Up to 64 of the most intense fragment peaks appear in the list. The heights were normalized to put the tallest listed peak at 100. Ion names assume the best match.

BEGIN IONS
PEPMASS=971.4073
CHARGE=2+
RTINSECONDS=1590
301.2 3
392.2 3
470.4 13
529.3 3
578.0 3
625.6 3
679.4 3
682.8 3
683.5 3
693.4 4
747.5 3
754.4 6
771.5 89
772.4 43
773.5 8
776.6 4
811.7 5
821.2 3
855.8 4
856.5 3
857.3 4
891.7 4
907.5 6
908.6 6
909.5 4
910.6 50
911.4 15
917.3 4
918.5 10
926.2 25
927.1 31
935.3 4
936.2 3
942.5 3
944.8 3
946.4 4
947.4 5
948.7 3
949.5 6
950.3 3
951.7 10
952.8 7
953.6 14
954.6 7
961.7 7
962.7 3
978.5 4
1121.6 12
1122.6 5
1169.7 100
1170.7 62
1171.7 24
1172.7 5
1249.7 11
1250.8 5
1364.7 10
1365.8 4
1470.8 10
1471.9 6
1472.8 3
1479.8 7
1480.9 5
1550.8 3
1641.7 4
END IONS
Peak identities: y3 301.2 | b3 392.2 | y5 529.3 | y11(2+) 625.6 | b6 693.4 | y7 747.5 | y16(2+) 891.7 | y8 907.5 | b8-18 946.4 | b8-17 947.4 | y9 978.5 | y10 1121.6 | y10 13C 1122.6 | y11 1249.7 | y11 13C 1250.8 | y12 1364.7 | y12 13C 1365.8 | y13 1479.8 | y13 13C 1480.9 | y14 1550.8 | b14 1641.7
Possible peptides:
1. C[Carbamidomethyl]C[Carbamidomethyl]AADDKE[Methyl]AC[Carbamidomethyl]FAVEGPK, probability 0.40

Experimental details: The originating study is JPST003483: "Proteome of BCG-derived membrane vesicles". Species sampled: Mycobacterium tuberculosis variant bovis BCG. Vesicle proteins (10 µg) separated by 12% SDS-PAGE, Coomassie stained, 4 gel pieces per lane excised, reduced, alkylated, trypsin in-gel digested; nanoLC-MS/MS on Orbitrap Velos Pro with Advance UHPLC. The sample: strain: BCG; material: membrane vesicles; extract: SDS-PAGE in-gel tryptic digest. Protein digestion was performed with trypsin. The mass spectrometer used for acquisition was LTQ Orbitrap Velos Pro. Low-resolution MS/MS; allow 0.5 m/z on fragment masses.